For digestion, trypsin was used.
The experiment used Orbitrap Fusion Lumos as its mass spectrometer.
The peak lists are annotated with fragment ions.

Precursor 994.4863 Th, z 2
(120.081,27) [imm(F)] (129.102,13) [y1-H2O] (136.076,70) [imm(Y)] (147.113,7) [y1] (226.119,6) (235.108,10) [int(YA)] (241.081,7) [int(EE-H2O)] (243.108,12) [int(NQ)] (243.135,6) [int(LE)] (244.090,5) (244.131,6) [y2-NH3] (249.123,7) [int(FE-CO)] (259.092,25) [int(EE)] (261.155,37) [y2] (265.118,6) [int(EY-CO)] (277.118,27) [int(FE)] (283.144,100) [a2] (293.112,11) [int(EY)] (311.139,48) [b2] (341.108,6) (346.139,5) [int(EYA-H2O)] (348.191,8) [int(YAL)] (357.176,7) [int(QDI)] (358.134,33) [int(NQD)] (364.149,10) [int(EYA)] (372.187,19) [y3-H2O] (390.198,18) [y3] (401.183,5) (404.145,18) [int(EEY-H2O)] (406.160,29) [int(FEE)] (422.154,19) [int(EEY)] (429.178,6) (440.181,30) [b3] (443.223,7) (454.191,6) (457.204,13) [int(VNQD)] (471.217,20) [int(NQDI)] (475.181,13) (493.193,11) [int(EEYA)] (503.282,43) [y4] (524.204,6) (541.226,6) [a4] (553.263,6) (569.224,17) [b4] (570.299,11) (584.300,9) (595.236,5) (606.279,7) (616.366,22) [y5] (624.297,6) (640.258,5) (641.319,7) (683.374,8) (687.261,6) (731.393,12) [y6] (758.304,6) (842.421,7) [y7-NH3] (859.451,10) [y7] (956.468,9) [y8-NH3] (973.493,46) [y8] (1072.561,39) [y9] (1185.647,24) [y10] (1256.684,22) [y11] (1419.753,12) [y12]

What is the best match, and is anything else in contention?
  YFEEYALVNQDILENK (confidence 0.99)

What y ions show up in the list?
y1, y2, y3, y4, y5, y6, y7, y8, y9, y10, y11 and y12.

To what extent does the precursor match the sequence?
Computed m/z 994.4860, giving +0.3 ppm error.